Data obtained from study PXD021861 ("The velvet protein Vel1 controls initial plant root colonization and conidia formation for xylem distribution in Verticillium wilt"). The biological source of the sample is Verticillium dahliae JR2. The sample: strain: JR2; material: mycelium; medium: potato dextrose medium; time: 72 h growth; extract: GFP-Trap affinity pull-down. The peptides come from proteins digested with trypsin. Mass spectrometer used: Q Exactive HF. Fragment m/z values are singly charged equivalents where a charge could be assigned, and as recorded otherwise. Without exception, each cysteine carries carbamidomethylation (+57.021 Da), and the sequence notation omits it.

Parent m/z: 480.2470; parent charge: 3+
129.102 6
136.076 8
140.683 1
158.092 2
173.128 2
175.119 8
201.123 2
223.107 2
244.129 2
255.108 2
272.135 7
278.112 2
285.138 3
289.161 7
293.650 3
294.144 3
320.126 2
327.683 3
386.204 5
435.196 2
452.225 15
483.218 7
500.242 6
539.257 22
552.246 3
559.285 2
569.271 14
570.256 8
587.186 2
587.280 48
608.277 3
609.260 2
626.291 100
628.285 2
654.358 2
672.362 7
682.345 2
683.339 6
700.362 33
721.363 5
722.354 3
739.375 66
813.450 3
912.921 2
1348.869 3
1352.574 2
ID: KGEANSIISSYNR
Assignment confidence: 0.99
Matched intensity: 90% | Bond coverage: 9 of 12 | Neutral mass: 1437.719 Da | Residues whose order the peaks leave open: K1-A4
Peak identities:
626.291  y5
739.375  y6
587.280  b6
700.362  b7
539.257  y4
452.225  y3
569.271  b6-H2O
570.256  b6-NH3
175.119  y1
136.076  imm(Y)
289.161  y2
272.135  y2-NH3
483.218  b5-NH3
500.242  b5
683.339  b7-NH3
386.204  b4
721.363  y6-H2O
722.354  y6-NH3
285.138  b6-H2O^2
294.144  b6^2
813.450  b8
608.277  y5-H2O
158.092  y1-NH3
278.112  int YN
609.260  y5-NH3
435.196  y3-NH3
173.128  int SI-CO
559.285  a6
201.123  int SI